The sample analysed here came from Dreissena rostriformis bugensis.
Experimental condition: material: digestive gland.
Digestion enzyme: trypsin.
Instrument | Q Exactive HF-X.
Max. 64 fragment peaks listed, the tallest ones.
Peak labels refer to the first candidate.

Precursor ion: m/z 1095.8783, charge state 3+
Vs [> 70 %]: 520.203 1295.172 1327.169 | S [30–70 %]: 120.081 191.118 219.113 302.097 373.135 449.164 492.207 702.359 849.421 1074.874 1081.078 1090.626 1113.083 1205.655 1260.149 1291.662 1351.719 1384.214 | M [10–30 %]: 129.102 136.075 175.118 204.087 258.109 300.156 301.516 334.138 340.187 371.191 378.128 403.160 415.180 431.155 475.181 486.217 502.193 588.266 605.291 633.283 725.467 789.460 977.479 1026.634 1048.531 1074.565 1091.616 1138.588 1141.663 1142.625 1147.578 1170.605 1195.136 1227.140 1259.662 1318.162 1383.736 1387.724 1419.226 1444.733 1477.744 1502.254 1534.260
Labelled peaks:
| m/z | ion |
|---|---|
| 175.118 | y1 |
| 789.460 | y6 |
| 1090.626 | y9 |
| 1205.655 | y10 |
| 1113.083 | y18^2+ |
| 1170.605 | y19^2+ |
| 1227.140 | y20^2+ |
| 1291.662 | y21^2+ |
| 1327.169 | y22^2+ |
| 1383.736 | y23^2+ |
| 1419.226 | y24^2+ |
| 1534.260 | y26^2+ |
| 219.113 | b2 |
| 334.138 | b3 |
| 449.164 | b4 |
| 520.203 | b5 |
| 633.283 | b6 |
| 1444.733 | b13 |
| 725.467 | y6-CH4SO |
| 1026.634 | y9-CH4SO |
| 1081.078 | y18-CH4SO^2+ |
| 1138.588 | y19-CH4SO^2+ |
| 1195.136 | y20-CH4SO^2+ |
| 1259.662 | y21-CH4SO^2+ |
| 1295.172 | y22-CH4SO^2+ |
| 1318.162 | y22-H2O^2+ |
| 1351.719 | y23-CH4SO^2+ |
| 1502.254 | y26-CH4SO^2+ |
| 431.155 | b4-H2O |
| 502.193 | b5-H2O |
| 191.118 | a2 |
| 492.207 | a5 |
| 605.291 | a6 |
| 300.156 | DAI internal |
| 302.097 | DDA internal |
| 371.191 | DAIA internal |
| 378.128 | FDD internal |
| 415.180 | DDAI internal |
| 120.081 | imm F |
| 136.075 | imm Y |
Candidates:
- AFDDAIAELDNLREDTYKDSTLIM(ox)QLLR: 0.99
PTMs: oxidation on M24; Molecular formula: C142H229N37O50S; Calculated mass: 3284.6235 Da; Mass error: -3.2 ppm; Matched intensity: 69%; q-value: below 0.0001; From protein: 14-3-3 domain-containing protein (DPMN_086258, A0A9D3YH81); Measured neutral mass: 3284.613 Da; Order not fixed by the main ion series: A1-F2, N11-R13, E14-K18, S20-L22, I23-L27